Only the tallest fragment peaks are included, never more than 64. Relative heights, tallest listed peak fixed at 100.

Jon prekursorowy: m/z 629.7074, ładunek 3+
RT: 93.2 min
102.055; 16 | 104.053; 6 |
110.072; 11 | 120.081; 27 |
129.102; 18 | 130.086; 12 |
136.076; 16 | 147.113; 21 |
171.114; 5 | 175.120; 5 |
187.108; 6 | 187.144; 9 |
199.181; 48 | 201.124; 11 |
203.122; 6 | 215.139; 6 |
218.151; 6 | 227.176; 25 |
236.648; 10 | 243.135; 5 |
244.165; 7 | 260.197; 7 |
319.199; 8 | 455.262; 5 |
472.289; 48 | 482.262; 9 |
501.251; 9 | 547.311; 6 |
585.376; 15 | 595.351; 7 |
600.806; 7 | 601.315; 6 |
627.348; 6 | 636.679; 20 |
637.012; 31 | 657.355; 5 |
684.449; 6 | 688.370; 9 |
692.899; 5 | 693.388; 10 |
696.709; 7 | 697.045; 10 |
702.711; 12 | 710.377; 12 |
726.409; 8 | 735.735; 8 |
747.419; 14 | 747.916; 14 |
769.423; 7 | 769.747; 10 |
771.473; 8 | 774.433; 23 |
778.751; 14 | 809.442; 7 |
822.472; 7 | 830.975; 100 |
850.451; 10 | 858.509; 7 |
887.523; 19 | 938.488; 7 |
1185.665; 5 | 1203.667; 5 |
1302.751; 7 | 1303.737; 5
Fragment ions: y1 +R at 175.12; y4 +PLS at 472.29; y4 2+ at 236.65; y5 +I at 585.38; y6 +V at 684.45; y7 +S at 771.47; y8 +S at 858.51; y12 2+ at 692.90; y13 2+ +Y at 774.43; y14 2+ +L at 830.98; y15 2+ +L at 887.52; b2 +LL at 227.18; b10 at 1203.67; b11 +V at 1302.75; y4-NH3 at 455.26; y14-NH3 2+ at 822.47; b10-H2O at 1185.67; a2 at 199.18; SV internal at 187.11; LS internal at 201.12; imm. E at 102.06; imm. Y at 136.08
Matches:
- LLLYRLQESSVIPLSR | confident, 99%
Mods: none
Theoretical neutral mass: 1886.0989 Da
Share of listed intensity explained: 48%
Residues whose order the peaks leave open: R5-E8, P13-S15

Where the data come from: organism=Mus musculus. Brain regions lysed in SDS; MED FASP digestion with LysC then trypsin without cysteine alkylation; LC-MS/MS on Q Exactive HF; MaxQuant analysis with total protein approach quantification. The protein sample was treated with trypsin for digestion. Setup: Q Exactive HF, HCD.